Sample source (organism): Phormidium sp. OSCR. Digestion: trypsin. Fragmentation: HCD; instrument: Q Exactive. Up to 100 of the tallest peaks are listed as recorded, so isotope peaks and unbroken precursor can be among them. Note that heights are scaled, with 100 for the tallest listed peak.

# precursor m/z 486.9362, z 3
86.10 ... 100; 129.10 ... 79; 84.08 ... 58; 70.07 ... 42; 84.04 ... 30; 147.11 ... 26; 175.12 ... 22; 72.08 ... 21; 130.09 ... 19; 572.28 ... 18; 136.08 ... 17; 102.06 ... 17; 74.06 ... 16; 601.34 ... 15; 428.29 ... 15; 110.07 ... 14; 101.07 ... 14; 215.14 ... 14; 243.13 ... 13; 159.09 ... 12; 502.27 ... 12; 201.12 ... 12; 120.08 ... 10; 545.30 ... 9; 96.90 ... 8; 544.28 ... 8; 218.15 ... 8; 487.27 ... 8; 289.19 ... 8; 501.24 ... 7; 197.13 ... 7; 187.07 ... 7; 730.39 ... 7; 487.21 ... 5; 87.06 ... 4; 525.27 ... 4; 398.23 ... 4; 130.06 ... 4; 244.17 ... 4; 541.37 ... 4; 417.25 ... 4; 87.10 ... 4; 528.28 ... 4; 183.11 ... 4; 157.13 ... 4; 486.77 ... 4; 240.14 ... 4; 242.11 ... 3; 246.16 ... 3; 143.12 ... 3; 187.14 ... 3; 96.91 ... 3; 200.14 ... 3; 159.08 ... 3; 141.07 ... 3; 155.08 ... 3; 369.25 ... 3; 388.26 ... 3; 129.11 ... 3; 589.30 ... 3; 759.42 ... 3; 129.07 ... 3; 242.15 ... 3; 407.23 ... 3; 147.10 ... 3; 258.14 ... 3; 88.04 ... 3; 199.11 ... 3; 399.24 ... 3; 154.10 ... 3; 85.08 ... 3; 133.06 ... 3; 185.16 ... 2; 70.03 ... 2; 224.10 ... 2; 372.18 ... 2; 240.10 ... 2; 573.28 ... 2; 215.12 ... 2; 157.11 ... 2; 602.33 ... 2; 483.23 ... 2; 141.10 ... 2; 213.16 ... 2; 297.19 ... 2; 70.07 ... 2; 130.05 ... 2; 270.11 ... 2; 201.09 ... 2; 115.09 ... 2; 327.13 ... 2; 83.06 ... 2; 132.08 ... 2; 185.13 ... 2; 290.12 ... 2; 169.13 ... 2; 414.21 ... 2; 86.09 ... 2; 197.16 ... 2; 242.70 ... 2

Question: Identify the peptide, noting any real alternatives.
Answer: RDAASAKLEELQK 95%

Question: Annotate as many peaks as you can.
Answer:
y1	147.11
y1^2+	74.06
y3	388.26
y6	759.42
b4	414.21
b5	501.24
b6	572.28
b8^2+	407.23
y1-18	129.10
y1-17	130.09
y2-17	258.14
b5-18	483.23
b8-18^2+	398.23
a1	129.11
a6	544.28
int. LEE	372.18
immonium E-18	84.04
immonium K-17	84.08
immonium L/I	86.10
immonium D	88.04
immonium Q	101.07
immonium E	102.06
immonium K-17 13C	85.08
immonium L/I 13C	87.10
b6 13C	573.28

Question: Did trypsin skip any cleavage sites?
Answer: The number of missed sites is 2: after R1 and K7.

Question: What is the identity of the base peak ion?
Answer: m/z 86.10 is assigned as immonium L/I, that is, the immonium ion of leucine or isoleucine.

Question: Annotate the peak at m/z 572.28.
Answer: Ion b6 is the peak at m/z 572.28: the first 6 residues (RDAASA), charge 1+.